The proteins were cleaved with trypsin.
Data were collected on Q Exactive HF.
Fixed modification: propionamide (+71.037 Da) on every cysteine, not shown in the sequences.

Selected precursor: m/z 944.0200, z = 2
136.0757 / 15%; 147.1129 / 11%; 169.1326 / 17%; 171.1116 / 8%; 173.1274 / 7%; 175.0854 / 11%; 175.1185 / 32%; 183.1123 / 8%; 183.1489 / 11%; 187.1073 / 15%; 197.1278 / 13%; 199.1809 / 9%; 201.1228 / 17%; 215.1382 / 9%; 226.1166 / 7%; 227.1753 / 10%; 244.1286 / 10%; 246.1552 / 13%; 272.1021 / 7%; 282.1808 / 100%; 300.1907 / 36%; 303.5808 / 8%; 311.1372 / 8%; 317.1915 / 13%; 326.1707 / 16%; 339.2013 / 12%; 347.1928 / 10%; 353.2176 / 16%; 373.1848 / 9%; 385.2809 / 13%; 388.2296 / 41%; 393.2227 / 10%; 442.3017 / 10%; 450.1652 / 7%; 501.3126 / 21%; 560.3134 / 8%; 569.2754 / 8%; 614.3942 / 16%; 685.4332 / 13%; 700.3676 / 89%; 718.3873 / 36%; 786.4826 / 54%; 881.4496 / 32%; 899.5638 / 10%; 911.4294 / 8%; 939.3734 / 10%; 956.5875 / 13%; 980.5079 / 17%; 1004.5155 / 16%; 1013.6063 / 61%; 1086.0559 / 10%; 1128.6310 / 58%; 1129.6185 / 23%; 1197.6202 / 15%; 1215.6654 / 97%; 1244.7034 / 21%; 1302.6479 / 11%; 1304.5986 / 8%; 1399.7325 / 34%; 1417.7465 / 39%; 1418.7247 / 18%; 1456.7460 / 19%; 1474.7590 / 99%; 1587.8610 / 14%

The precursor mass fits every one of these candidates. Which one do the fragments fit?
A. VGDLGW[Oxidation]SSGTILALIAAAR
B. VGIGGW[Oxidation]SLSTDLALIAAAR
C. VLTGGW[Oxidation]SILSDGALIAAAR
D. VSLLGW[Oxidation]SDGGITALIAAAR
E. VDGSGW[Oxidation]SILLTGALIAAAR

Answer: D

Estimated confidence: highly likely
Fragment assignments:
m/z 282.1808: b3-H2O
m/z 1474.7590: y15
m/z 1215.6654: y13
m/z 700.3676: y14-H2O²⁺
m/z 1013.6063: y11
m/z 1128.6310: y12
m/z 786.4826: y8
m/z 388.2296: y4
m/z 1417.7465: y14
m/z 300.1907: b3
m/z 1399.7325: y14-H2O
m/z 175.1185: y1
m/z 501.3126: y5
m/z 1456.7460: y15-H2O
m/z 201.1228: internal SL
m/z 614.3942: y6
m/z 187.1073: b2
m/z 246.1552: y2
m/z 956.5875: y10
m/z 317.1915: y3
m/z 685.4332: y7
m/z 197.1278: internal IT-H2O
m/z 227.1753: internal LL
m/z 899.5638: y9
m/z 215.1382: internal IT
m/z 199.1809: internal LL-CO
m/z 373.1848: internal LGW[Oxidation]
m/z 171.1116: internal LG
m/z 183.1123: internal SL-H2O
m/z 173.1274: internal SL-CO